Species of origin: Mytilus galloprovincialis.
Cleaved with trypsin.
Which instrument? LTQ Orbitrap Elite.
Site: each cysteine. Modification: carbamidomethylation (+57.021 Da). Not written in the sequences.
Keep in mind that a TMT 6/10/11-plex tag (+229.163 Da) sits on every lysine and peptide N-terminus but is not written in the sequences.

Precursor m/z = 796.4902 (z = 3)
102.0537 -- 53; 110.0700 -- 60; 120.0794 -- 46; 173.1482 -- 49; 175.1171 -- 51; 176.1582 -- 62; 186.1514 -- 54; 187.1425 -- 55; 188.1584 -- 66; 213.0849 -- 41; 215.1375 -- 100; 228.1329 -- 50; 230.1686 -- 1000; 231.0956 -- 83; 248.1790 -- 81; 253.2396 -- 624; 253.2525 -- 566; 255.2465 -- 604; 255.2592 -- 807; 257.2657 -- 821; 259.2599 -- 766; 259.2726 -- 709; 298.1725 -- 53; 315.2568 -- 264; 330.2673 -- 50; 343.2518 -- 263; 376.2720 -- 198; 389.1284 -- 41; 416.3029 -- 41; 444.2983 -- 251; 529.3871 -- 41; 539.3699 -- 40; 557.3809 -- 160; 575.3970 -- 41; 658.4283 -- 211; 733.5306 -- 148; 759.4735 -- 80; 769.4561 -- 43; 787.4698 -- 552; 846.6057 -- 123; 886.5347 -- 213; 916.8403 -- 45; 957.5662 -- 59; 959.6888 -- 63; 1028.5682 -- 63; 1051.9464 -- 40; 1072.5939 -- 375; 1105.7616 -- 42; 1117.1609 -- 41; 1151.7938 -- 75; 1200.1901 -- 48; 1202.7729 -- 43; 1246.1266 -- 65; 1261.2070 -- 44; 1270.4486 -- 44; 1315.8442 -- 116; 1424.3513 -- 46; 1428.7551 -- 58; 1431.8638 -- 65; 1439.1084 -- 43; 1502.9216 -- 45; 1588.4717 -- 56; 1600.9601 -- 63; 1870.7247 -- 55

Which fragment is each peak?
376.2720 = y1, 733.5306 = y2, 846.6057 = y3, 959.6888 = y4, 1202.7729 = y6, 1315.8442 = y7, 1600.9601 = y10, 343.2518 = b1, 444.2983 = b2, 557.3809 = b3, 658.4283 = b4, 787.4698 = b5, 886.5347 = b6, 957.5662 = b7, 1072.5939 = b8, 1428.7551 = b11, 539.3699 = b3-H2O, 769.4561 = b5-H2O, 315.2568 = a1, 416.3029 = a2, 529.3871 = a3, 759.4735 = a5, 102.0537 = imm. E, 230.1686 = cleaved tag

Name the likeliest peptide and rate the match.
LTLTEVADLNELLKK
Match probability: 99%

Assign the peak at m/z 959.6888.
m/z: 959.6888 | Ion: y4 | Description: the last 4 residues (LLKK), charge 1+